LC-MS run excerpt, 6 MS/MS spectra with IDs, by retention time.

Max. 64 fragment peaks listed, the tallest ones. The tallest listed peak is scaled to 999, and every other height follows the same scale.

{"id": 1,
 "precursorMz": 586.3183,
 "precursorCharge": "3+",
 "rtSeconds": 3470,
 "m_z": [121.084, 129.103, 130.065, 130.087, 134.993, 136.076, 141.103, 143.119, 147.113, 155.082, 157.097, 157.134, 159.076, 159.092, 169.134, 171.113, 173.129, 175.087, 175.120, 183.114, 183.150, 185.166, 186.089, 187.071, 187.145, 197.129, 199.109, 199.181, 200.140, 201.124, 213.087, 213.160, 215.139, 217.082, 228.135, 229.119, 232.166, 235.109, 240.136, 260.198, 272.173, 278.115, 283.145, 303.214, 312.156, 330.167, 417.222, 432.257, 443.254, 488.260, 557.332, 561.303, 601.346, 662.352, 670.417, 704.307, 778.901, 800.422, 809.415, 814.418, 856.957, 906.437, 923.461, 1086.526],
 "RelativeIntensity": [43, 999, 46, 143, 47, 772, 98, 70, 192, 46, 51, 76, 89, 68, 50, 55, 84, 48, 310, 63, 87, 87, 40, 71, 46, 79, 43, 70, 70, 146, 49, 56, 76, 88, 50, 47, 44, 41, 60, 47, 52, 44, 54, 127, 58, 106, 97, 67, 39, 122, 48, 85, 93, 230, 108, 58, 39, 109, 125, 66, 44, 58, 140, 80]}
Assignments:
ion	m/z
Y immonium	136.076
y1	175.120
y2	303.214
LSE-H2O internal	312.156
LSE internal	330.167
y3	432.257
LSEL internal	443.254
b5	557.332
y4	561.303
y5	662.352
b6	670.417
y6	809.415
y13++	814.418
y7-NH3	906.437
y7	923.461
y8	1086.526
Suggested sequence: KVLSELYNFTEEKR with an M+1 precursor
How sure: 0.99
Runners-up: none in contention
PTMs: none
Chemical formula: C79H126N20O25
Backbone bonds with an ion: 10 of 13

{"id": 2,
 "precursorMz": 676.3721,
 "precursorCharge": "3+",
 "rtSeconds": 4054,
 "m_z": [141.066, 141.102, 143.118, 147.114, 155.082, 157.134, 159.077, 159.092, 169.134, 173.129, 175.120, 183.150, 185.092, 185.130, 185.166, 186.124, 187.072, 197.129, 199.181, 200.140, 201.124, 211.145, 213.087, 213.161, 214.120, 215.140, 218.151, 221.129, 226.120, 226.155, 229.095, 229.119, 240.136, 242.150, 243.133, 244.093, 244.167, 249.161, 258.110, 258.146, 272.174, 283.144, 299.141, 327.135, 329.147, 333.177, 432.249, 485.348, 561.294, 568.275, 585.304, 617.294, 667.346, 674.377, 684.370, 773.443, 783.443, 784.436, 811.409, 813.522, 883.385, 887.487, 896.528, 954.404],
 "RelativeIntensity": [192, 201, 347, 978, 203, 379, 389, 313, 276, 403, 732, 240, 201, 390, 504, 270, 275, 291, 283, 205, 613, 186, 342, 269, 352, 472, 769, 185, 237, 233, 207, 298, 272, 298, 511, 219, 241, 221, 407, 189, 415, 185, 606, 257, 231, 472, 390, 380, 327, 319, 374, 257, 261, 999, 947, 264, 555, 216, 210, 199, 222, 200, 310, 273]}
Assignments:
ion	m/z
y1	147.114
y2-H2O	200.140
y2-NH3	201.124
y2	218.151
b2-H2O	240.136
b2	258.146
y3	333.177
y4	432.249
y5	561.294
b5-NH3	568.275
b5	585.304
b6-NH3	667.346
y6	674.377
b6	684.370
y7	773.443
b7	783.443
y8	887.487
b8	896.528
Suggested sequence: KENVNVVLENNVLEVDAK with an M+1 precursor
How sure: 0.98
Runners-up: none in contention
PTMs: none
Chemical formula: C87H148N24O31
Backbone bonds with an ion: 13 of 17
Organism: Kuenenia stuttgartiensis

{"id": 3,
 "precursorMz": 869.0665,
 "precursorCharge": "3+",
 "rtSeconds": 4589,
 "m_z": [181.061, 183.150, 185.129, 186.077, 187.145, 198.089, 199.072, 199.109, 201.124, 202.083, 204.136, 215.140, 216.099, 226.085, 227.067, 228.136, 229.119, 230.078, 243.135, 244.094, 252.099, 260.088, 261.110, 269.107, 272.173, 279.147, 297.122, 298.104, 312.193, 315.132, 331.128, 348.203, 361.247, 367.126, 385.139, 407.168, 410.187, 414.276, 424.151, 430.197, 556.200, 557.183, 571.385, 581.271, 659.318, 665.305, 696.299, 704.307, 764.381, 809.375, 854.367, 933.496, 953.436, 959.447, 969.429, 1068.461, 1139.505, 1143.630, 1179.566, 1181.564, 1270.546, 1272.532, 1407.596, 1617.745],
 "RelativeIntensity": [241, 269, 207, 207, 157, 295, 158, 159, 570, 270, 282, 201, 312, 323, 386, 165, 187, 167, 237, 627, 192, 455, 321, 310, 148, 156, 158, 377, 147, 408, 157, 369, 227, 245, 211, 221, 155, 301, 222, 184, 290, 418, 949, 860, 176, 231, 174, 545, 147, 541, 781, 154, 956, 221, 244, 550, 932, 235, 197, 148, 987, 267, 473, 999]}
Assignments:
ion	m/z
LS internal	201.124
SN internal	202.083
a2	216.099
b2-H2O	226.085
b2-NH3	227.067
DL internal	229.119
DN internal	230.078
b2	244.094
SGD internal	260.088
HM internal	269.107
b3-H2O	297.122
b3-NH3	298.104
b3	315.132
TDN internal	331.128
PIH internal	348.203
b4-NH3	385.139
DLSN internal	430.197
b6-H2O	556.200
b6-NH3	557.183
y4	581.271
b13-NH3++	659.318
y5	696.299
y12++	704.307
y14++	809.375
y7	854.367
y8	953.436
y17++	959.447
b10-H2O	969.429
y9	1068.461
y10	1139.505
b12-H2O	1179.566
y11	1270.546
y12	1407.596
y14	1617.745
Suggested sequence: QDASGDLSNVPIHMADVGTDNYER with an M+1 precursor
How sure: 0.99
Runners-up: none in contention
PTMs: none
Chemical formula: C107H166N32O42S
Backbone bonds with an ion: 12 of 23

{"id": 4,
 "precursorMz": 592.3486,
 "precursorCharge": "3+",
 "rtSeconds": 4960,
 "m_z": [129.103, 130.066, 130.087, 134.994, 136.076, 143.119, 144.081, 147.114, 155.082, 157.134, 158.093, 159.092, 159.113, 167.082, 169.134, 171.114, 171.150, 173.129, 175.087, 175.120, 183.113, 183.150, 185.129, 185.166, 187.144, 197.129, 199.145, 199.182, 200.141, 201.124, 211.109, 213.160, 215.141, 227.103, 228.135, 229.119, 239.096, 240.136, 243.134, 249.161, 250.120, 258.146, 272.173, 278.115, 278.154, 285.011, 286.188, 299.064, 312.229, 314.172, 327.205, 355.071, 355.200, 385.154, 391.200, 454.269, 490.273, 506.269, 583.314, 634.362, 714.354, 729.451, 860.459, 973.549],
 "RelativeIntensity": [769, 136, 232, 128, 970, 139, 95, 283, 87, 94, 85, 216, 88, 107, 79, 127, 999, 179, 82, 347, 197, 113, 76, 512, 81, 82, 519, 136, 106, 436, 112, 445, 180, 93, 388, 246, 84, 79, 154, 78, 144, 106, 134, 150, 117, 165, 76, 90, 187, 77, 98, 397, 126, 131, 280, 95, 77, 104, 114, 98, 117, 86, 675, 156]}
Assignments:
ion	m/z
y1-H2O	129.103
y1-NH3	130.087
Y immonium	136.076
y1	147.114
a2	171.150
b2	199.145
y2	278.154
b3	312.229
VLN internal	327.205
PEK internal	355.200
LNY internal	391.200
PEKV internal	454.269
y4	506.269
PEKVE internal	583.314
y5	634.362
PEKVEM internal	714.354
y7	860.459
y8	973.549
Suggested sequence: VVLVLNYIPEKVEMK with an M+1 precursor
How sure: 0.99
Runners-up: none in contention
PTMs: none
Chemical formula: C83H140N18O22S
Backbone bonds with an ion: 8 of 14

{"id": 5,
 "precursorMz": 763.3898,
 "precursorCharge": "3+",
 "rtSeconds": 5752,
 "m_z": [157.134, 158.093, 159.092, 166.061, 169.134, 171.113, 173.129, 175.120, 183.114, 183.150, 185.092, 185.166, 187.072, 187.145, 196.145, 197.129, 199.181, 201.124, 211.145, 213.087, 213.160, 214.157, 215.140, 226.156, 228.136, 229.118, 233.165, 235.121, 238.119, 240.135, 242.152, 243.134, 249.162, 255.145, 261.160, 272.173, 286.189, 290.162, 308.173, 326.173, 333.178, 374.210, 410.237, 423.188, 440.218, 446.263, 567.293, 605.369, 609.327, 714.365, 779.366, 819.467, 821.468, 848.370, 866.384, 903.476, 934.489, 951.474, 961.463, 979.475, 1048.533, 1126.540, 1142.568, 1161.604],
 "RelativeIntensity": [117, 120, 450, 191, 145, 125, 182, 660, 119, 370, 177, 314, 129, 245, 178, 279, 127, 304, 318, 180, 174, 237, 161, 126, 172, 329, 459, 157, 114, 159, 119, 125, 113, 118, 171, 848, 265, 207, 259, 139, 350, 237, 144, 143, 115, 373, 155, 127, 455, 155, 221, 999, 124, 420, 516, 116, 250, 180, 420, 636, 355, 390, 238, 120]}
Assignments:
ion	m/z
b2	171.113
b3-H2O	290.162
b3	308.173
DPI internal	326.173
y3	333.178
PIY internal	374.210
y7++	410.237
LNDP internal	440.218
y4	446.263
y5	609.327
y7	819.467
b9-H2O	848.370
b9	866.384
y8	934.489
a10	951.474
b10-H2O	961.463
b10	979.475
y9	1048.533
b11	1126.540
Suggested sequence: GIHPEGGMSIFLNDPIYLGEK with an M+1 precursor
How sure: 0.99
Runners-up: none in contention
PTMs: none
Chemical formula: C104H159N25O31S
Backbone bonds with an ion: 11 of 20

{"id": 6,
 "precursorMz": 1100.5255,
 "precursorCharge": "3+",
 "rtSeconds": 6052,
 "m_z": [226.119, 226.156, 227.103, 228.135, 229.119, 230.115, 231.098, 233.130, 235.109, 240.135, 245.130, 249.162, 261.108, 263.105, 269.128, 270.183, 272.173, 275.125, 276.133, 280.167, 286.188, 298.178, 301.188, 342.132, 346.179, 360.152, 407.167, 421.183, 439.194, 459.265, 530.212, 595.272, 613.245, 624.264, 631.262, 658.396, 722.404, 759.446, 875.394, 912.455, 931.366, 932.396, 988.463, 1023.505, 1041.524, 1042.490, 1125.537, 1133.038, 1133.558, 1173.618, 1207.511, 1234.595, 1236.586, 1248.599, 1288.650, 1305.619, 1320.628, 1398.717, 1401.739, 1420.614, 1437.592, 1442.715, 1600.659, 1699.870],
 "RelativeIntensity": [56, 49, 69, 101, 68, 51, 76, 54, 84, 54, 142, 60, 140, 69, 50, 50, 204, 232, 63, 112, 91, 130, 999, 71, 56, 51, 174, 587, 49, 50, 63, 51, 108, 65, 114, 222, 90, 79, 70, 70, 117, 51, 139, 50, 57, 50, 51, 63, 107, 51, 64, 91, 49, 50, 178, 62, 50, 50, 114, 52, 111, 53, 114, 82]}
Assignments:
ion	m/z
b2-NH3	226.119
PSI-H2O internal	280.167
PSI internal	298.178
y3	301.188
TPF internal	346.179
ITPF internal	459.265
y6	658.396
y7	759.446
b9	931.366
y11	1173.618
b11	1207.511
y12	1288.650
y13	1401.739
b13	1437.592
b14	1600.659
Suggested sequence: NKDGENSADFETEYPSIIN[+0.9840]GDEITPFIPGK with an M+1 precursor
How sure: 0.90
Runners-up: none in contention
PTMs: deamidation on N19
Chemical formula: C145H216N34O54
Backbone bonds with an ion: 10 of 29
Organism: Kuenenia stuttgartiensis

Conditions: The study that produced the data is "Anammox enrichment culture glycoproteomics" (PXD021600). The study's record names Candidatus Kuenenia stuttgartensis and Candidatus Brocadia sapporoensis. Recorded for this sample: material: enrichment culture biomass. Proteins were digested with trypsin. The mass spectrometer used was Q Exactive, with HCD as the fragmentation method.